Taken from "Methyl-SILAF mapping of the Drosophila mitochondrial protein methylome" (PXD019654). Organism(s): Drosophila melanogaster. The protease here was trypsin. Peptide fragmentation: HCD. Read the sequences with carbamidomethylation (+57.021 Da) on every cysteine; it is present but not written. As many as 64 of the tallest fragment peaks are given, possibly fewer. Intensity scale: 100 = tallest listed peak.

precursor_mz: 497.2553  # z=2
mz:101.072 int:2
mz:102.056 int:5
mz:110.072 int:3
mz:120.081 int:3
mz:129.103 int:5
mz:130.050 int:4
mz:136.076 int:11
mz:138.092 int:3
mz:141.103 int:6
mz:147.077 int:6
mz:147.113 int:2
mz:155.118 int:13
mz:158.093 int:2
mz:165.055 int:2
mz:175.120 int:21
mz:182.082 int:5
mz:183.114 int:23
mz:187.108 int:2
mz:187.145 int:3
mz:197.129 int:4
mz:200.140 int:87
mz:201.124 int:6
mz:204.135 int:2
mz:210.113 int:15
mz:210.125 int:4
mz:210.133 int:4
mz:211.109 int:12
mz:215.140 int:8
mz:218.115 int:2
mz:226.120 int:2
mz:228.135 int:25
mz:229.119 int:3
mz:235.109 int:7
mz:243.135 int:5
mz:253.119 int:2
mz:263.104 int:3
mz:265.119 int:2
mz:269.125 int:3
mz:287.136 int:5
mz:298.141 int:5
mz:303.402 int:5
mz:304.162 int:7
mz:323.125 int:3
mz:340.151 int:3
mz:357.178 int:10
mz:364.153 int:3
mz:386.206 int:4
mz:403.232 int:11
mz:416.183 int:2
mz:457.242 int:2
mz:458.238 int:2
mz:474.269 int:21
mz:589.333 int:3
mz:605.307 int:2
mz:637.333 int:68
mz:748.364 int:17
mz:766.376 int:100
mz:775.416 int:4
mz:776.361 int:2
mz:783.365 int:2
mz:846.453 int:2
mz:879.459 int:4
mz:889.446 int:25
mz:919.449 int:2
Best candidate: NLEYAVER
Probability: 99%
Alternative assignments: n/a
Modified residues: none
Chemical formula: C43H68N12O15
Precursor mass error: +3.4 ppm
Intensity explained: 72%
Bonds covered: 7 of 7
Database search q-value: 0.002
Organism: Drosophila melanogaster
Measured neutral mass: 992.496 Da
Order not shown by the fragments: none
Annotation: y6 (766.376); a2 (200.140); y5 (637.333); b2 (228.135); y1 (175.120); y4 (474.269); y6-H2O (748.364); b2-NH3 (211.109); y3 (403.232); imm. Y (136.076); b3 (357.178); internal LE-CO (215.140); y2 (304.162); internal YA (235.109); internal VE-CO (201.124); imm. E (102.056); internal LE (243.135); y2-NH3 (287.136); y7 (879.459); y3-NH3 (386.206); b2-H2O (210.125); b3-NH3 (340.151); internal EYA (364.153); internal VE (229.119); y4-NH3 (457.242); y1-NH3 (158.093)